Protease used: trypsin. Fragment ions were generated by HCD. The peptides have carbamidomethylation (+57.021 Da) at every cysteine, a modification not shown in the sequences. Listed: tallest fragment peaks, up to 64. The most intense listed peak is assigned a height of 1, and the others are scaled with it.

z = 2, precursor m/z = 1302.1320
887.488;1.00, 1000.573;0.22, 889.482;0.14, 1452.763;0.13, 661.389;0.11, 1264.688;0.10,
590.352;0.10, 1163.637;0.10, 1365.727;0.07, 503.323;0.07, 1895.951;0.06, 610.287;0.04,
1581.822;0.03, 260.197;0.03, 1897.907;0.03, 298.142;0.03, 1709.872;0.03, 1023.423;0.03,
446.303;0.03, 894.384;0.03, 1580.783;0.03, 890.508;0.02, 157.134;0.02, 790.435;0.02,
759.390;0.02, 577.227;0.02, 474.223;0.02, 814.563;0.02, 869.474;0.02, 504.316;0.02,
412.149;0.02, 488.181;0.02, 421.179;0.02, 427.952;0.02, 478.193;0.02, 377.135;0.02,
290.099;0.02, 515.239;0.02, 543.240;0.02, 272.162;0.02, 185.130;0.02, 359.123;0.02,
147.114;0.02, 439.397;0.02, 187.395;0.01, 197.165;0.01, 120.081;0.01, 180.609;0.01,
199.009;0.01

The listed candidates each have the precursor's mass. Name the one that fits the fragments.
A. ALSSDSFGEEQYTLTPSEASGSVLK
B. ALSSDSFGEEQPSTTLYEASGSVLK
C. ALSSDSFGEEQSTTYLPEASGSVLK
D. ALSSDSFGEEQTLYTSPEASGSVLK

Which one? C, ALSSDSFGEEQSTTYLPEASGSVLK.

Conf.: 0.99
Peak identities: 120.08 Imm-F | 147.11 y1 | 157.13 a2 | 185.13 b2 | 260.20 y2 | 272.16 b3 | 290.10 int SSD | 298.14 int PEA | 377.14 int SSDS | 446.30 y4 | 474.22 b5 | 503.32 y5 | 543.24 b6-H2O | 590.35 y6 | 661.39 y7 | 790.44 y8 | 869.47 y9-H2O | 887.49 y9 | 894.38 b9 | 1000.57 y10 | 1023.42 b10 | 1163.64 y11 | 1264.69 y12 | 1365.73 y13 | 1452.76 y14 | 1709.87 y16 | 1895.95 y18